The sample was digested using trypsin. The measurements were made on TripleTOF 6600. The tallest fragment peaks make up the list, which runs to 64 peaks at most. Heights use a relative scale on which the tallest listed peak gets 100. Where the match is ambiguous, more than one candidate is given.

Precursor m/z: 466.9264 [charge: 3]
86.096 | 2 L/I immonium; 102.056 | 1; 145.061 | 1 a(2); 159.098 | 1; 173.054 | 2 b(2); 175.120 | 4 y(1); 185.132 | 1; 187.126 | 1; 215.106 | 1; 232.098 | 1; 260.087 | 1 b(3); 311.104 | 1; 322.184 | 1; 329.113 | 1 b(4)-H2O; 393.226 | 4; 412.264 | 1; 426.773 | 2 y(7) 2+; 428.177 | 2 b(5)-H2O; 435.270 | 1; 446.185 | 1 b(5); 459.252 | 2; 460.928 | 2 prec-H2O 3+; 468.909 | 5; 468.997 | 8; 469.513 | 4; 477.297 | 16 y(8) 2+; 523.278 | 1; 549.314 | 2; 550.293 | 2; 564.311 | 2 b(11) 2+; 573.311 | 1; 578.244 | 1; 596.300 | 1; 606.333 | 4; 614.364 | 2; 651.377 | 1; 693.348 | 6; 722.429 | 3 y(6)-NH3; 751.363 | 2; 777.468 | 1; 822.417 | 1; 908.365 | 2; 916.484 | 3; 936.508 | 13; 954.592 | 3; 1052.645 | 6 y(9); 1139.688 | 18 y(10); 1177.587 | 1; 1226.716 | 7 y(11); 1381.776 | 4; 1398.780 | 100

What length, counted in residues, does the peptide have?
13 amino acid residues.

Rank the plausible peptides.
DGSSVTLPLRTPR (99%)
Looks chimeric with: AYDVESEGGVAFR/3 at m/z 467.22, with 393.23 is y(3), 549.31 is y(5), 578.24 is b(5), 606.33 is y(6), 908.37 is b(9)